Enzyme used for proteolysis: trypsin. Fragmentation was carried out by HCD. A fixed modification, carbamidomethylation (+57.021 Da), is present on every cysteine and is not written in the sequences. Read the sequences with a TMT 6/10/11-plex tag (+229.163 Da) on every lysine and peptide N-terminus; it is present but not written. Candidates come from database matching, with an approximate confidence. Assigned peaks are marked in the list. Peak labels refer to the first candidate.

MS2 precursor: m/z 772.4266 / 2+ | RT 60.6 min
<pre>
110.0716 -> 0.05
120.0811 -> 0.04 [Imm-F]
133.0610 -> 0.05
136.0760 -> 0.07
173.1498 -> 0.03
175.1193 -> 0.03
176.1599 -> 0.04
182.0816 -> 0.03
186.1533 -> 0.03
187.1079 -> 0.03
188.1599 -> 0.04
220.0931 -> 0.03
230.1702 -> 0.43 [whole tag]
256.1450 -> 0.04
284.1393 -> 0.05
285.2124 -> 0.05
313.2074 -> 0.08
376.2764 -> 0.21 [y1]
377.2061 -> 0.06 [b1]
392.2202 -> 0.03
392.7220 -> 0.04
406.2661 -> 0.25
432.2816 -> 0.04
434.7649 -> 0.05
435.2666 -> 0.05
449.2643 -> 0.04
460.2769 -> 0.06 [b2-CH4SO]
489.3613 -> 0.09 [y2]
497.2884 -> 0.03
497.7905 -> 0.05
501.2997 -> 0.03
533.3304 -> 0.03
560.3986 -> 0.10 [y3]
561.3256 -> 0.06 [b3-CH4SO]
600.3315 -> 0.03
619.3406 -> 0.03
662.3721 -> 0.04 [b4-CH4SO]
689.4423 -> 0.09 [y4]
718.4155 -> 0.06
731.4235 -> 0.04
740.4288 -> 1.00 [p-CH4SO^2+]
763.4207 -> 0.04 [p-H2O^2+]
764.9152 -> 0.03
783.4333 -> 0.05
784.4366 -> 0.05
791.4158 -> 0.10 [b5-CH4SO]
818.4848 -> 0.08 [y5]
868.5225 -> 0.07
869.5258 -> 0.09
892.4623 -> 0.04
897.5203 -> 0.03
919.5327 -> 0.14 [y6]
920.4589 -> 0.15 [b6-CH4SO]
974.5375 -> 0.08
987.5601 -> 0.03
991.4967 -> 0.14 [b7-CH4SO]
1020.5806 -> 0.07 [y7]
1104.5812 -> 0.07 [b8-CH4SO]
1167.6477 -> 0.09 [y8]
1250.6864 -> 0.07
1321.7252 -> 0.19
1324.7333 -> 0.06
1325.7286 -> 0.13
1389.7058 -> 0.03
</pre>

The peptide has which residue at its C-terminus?
Lysine (K).

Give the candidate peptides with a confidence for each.
M(ox)FTTEEALK (almost certain, 99%)

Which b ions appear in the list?
b1.

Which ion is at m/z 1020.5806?
Peak at m/z 1020.5806, assigned y7: the last 7 residues (TTEEALK), charge 1+.

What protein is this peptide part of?
Enoyl-CoA delta isomerase 1, mitochondrial (Dmel\CG4598, Q9VL68), residues 187 to 195.

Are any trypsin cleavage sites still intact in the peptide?
No missed sites.